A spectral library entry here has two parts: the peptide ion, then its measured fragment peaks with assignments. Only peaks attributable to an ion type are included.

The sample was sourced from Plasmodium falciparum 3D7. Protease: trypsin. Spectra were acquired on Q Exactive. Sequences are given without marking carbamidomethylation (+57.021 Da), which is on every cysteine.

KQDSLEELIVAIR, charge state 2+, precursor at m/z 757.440
<peaks>
175.121: 66 "y1"
239.153: 28 "b2-18"
257.163: 19 "b2"
359.244: 27 "y3"
372.194: 15 "b3"
458.313: 24 "y4"
571.399: 24 "y5"
684.483: 29 "y6"
813.527: 41 "y7"
942.571: 61 "y8"
1055.657: 30 "y9"
1142.691: 57 "y10"
1257.719: 100 "y11"
1368.757: 21 "y12-17"
1385.779: 45 "y12"
</peaks>
Match probability: 90%